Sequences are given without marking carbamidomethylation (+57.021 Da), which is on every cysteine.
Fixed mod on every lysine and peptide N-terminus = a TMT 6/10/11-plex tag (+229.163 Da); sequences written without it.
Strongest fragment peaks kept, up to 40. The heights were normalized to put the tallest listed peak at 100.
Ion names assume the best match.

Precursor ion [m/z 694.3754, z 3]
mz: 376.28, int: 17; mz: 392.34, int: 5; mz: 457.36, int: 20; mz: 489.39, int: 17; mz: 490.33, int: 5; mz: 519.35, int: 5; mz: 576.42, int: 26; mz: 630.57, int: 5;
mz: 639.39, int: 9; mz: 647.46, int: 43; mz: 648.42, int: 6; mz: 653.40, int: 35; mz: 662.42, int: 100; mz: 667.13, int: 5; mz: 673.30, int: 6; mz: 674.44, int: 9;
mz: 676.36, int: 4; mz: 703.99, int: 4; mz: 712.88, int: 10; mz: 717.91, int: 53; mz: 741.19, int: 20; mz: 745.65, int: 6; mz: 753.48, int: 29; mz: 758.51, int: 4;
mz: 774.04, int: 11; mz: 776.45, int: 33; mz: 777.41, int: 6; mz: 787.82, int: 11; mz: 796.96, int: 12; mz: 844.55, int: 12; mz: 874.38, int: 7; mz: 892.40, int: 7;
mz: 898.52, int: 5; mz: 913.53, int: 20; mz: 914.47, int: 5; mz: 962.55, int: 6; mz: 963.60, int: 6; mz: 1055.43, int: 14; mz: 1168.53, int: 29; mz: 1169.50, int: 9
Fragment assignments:
376.28: y1
457.36: y6(2+)
489.39: y2
490.33: y2 isotope
519.35: b8-H2O(2+)
576.42: y3
647.46: y4
648.42: y4 isotope
653.40: b10(2+)
717.91: b11(2+)
753.48: b12(2+) or y11-H2O(2+)
758.51: y5-H2O
776.45: y5
787.82: b13-H2O(2+)
796.96: b13(2+) or y12-H2O(2+)
844.55: b14-H2O(2+)
874.38: b7-H2O
892.40: b7
913.53: y6
914.47: y6 isotope
1055.43: b8
1168.53: b9
1169.50: b9 isotope
Sequence: AVASSCSYLHEASLK - confident, 99%
Monoisotopic mass: 2080.1029 Da | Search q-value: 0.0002 | Source protein: Protein AMN1 homolog (AMN1, Q8IY45) | Position in protein: 109-123 | Order not fixed by the main ion series: A1-S7

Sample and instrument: The sample material stems from Homo sapiens. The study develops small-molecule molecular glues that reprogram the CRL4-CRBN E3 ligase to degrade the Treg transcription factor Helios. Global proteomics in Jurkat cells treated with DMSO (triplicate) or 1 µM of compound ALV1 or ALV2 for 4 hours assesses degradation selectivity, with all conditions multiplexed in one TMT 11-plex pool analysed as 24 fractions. Sample details: run type: fraction series; strain: Jurkat; material: cells; health: T-cell acute lymphoblastic leukemia cell line; time: 4 hours; tmt channels: vehicle (DMSO) x3, ALV1 1 µM, ALV2 1 µM; fraction: 5. Protein digestion was performed with trypsin. Recorded with CID fragmentation (instrument: Orbitrap Fusion Lumos). MS2 resolution: low (0.5 m/z tolerance).